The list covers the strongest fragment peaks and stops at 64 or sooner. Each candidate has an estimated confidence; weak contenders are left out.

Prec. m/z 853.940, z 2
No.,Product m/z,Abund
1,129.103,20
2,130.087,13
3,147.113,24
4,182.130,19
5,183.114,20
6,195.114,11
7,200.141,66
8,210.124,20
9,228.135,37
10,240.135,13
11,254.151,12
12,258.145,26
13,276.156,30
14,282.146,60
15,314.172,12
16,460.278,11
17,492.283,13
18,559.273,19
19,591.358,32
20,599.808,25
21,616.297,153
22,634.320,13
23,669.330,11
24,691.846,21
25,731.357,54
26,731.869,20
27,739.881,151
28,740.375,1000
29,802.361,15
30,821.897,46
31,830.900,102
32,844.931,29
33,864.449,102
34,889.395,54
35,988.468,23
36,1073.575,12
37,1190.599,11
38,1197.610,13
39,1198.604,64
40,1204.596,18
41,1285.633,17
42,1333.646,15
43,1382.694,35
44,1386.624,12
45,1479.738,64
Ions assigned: y1-H2O at 129.103; y1-NH3 at 130.087; y1 at 147.113; int(PP) at 195.114; a2 at 200.141; b2-H2O at 210.124; b2 at 228.135; y2-H2O at 258.145; y2 at 276.156; int(PPS) at 282.146; int(PPSPL) at 492.283; y5 at 559.273; y12²⁺ at 599.808; y6 at 616.297; y13-H2O²⁺ at 634.320; y14²⁺ at 691.846; y15²⁺ at 740.375; y8 at 802.361; prec-H2O²⁺ at 844.931; y9 at 889.395; y10 at 988.468; b11-H2O at 1073.575; y12 at 1198.604; y13 at 1285.633; y14 at 1382.694; y15 at 1479.738
Best candidate: QVPPSPLVSAN[+0.9840]GPGEEK
Match probability: 99%
Mods: deamidation on N11
Elemental formula: C74H119N19O27
Calculated mass: 1705.8523 Da
Bonds covered: 11 of 16
Protein match: Homer protein homolog 3 (HOMER3, Q9NSC5)
Position in protein: 137-153
Organism: Homo sapiens
Precursor neutral mass: 1705.865 Da
Stretches of unproven order: Q1-V2, P6-L7, A10-N11, P13-E15

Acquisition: The sample comes from Homo sapiens. The technique used to fragment the peptides was HCD.